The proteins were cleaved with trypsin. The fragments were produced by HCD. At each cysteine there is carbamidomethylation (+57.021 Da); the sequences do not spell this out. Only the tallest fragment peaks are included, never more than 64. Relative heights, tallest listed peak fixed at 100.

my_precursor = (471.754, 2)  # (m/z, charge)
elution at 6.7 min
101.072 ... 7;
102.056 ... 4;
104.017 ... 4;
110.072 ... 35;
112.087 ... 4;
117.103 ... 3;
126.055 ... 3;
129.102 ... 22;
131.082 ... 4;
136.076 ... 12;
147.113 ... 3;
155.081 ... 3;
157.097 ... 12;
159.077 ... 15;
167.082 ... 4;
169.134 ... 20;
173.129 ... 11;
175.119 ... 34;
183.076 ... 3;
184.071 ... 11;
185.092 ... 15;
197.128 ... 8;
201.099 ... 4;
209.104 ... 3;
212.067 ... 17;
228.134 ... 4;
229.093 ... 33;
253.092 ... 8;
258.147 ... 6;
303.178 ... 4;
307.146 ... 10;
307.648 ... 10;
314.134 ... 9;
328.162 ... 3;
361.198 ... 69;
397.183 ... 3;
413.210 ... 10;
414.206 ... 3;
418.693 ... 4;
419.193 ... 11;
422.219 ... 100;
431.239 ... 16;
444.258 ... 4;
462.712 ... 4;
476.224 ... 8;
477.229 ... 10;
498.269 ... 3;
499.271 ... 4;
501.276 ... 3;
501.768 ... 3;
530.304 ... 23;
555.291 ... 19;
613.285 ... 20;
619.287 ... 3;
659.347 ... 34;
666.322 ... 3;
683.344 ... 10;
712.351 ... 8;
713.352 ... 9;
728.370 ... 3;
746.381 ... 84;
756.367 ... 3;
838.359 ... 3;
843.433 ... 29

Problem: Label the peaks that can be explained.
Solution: 175.119 = y1 | 303.178 = y2 | 431.239 = y3 | 530.304 = y4 | 659.347 = y5 | 746.381 = y6 | 843.433 = y7 | 422.219 = y7++ | 197.128 = b2 | 414.206 = y3-NH3 | 728.370 = y6-H2O | 169.134 = a2 | 157.097 = internal-PS-CO | 167.082 = internal-PS-H2O | 185.092 = internal-PS | 228.134 = internal-VQ | 314.134 = internal-PSE | 101.072 = immonium Q | 102.056 = immonium E | 112.087 = immonium R-NH3

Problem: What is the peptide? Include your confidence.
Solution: VPSEVQQR
Assignment confidence: 0.99

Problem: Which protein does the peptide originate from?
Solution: Doublecortin domain-containing protein 2C (DCDC2C, A8MYV0), residues 222 to 229.

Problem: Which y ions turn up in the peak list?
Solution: y1, y2, y3, y4, y5, y6 and y7.

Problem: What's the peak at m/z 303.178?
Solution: m/z 303.178 is assigned as y2, that is, the last 2 residues (QR), charge 1+.